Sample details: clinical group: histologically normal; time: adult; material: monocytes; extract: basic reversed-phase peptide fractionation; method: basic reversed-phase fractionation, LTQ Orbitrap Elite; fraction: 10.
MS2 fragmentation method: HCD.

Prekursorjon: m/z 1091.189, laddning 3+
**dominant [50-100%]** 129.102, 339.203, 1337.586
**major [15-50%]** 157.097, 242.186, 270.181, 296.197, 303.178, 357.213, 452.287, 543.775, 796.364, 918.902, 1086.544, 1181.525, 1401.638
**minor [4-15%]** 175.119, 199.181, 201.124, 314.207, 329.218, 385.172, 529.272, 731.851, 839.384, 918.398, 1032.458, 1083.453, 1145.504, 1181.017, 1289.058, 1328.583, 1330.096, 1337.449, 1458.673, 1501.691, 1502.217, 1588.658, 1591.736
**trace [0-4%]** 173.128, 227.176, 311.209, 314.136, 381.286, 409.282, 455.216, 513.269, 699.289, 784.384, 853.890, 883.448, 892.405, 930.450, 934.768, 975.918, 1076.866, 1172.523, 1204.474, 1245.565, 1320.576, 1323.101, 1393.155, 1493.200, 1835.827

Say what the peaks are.
  175.119 y1
  303.178 y2
  529.272 y4
  1086.544 y8
  543.775 y8++
  731.851 y12++
  1591.736 y13
  796.364 y13++
  918.398 y15++
  975.918 y16++
  1032.458 y17++
  1145.504 y19++
  1181.017 y20++
  1289.058 y22++
  1337.586 y23++
  1401.638 y24++
  1501.691 y26++
  157.097 b1
  270.181 b2
  357.213 b3
  883.448 y7-NH3
  1328.583 y23-H2O++
  339.203 b3-H2O
  452.287 b4-H2O
  129.102 a1
  242.186 a2
  329.218 a3
  173.128 internal LS-CO
  201.124 internal LS
  296.197 internal LSL-H2O
  314.136 internal PSE
  314.207 internal LSL
  385.172 internal PSEA
  455.216 internal PELD
  918.902 y15++ isotope

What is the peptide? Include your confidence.
(+43.01)-LLSLKPSEAPELDEDEGFGDWSQRPEQR 99%

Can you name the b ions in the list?
b1, b2 and b3.

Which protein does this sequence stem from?
Lymphocyte-specific protein 1 (LSP1, P33241), residues 64 to 91.